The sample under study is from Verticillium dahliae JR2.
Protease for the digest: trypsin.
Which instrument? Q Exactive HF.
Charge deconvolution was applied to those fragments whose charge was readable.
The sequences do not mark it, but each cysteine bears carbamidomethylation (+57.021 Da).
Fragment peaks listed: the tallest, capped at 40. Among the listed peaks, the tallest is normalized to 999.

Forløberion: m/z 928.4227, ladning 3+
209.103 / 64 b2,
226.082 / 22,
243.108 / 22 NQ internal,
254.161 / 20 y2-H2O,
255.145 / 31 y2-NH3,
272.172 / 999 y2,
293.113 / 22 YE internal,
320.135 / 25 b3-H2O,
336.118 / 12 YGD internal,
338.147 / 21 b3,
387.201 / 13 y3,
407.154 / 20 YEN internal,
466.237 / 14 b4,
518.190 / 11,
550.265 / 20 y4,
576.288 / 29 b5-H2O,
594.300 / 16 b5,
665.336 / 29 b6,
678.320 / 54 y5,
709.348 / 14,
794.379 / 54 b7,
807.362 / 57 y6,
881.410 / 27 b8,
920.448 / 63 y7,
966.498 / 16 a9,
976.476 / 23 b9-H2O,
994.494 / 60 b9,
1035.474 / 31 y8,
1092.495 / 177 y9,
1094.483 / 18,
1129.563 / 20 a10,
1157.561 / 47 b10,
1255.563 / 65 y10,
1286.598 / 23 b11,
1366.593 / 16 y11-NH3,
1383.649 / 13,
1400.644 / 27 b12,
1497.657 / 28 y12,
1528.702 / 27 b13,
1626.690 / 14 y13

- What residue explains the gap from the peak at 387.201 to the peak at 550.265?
  The gap comes to 163.064. The residue that fits is tyrosine (Y), residue mass 163.063.

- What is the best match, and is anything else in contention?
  {"HAEKQAESLYENQYGDLEQYDPR": "99%"}

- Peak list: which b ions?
  b2, b3, b4, b5, b6, b7, b8, b9, b10, b11, b12 and b13.

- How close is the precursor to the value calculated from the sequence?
  The error is -0.3 ppm relative to the theoretical m/z of 928.4230.

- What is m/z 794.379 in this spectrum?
  At m/z 794.379: b7, corresponding to the first 7 residues (HAEKQAE), charge 1+.